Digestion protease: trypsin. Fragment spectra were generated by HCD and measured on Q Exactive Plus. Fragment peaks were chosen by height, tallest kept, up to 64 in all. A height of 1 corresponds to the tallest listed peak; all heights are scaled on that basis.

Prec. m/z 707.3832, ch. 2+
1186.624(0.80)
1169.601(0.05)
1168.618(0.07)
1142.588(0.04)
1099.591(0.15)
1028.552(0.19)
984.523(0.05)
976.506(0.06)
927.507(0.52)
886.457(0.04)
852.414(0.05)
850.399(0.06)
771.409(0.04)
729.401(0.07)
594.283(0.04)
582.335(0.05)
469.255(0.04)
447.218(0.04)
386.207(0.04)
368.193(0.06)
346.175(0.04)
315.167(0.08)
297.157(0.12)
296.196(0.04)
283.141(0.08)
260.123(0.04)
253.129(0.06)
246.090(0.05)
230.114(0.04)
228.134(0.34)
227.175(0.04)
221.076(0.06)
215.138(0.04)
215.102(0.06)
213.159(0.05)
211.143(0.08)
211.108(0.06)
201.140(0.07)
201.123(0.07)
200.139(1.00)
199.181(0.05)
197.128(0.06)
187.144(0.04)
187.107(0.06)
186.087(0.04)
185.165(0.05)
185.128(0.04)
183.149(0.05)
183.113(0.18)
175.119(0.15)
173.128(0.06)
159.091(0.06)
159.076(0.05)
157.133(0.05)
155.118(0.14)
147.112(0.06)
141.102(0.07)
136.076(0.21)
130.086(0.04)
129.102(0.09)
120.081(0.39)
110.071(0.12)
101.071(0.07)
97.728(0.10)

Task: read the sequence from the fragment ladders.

Taking the precursor at m/z 707.3832 with its charge of 2+, we get a neutral mass of 1412.752 Da.

y series read C-terminus first; origin at water plus a proton (19.018):
y1 175.119: +156.101 = R
y3 469.255: +294.136 = maybe F + F
y4 582.335: +113.080 = L/I
y5 729.401: +147.066 = F
y7 927.507: +198.106 = a gap that fits P + T (order open)
y8 1028.552: +101.045 = T
y9 1099.591: +71.039 = A
y10 1186.624: +87.033 = S
Difference between MH+ and the last y ion: 227.14 = a gap that fits A + R, or L/I + N, or Q + V (order open)

The b ions, taken from the N-terminus, build up from a proton (1.007):
b2 228.134: +227.127 = a gap that fits A + R, or L/I + N, or Q + V (order open)
b3 315.167: +87.033 = S
b4 386.207: +71.040 = A

These singly charged ions give only part of the sequence: [227.127 Da]SAT[198.106 Da]FL[294.136 Da]R. Leu and Ile weigh the same, so both are written L.

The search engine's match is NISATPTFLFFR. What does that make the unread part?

- NI: calculated 227.127, observed 227.127
- PT: calculated 198.100, observed 198.106
- FF: calculated 294.137, observed 294.136
Its calculated mass is 1412.745 Da, and the precursor gives 1412.752.

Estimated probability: 0.99
Fragment ions: 175.119 (y(1)) | 469.255 (y(3)) | 582.335 (y(4)) | 729.401 (y(5)) | 927.507 (y(7)) | 1028.552 (y(8)) | 1099.591 (y(9)) | 1186.624 (y(10)) | 228.134 (b(2)) | 315.167 (b(3)) | 386.207 (b(4)) | 1168.618 (y(10)-H2O) | 1169.601 (y(10)-NH3) | 211.108 (b(2)-NH3) | 297.157 (b(3)-H2O) | 368.193 (b(4)-H2O) | 200.139 (a(2)) | 159.076 (int SA) | 173.128 (int IS-CO) | 183.113 (int IS-H2O) | 201.123 (int IS) | 260.123 (int SAT) | 346.175 (int PTF) | 120.081 (immonium F)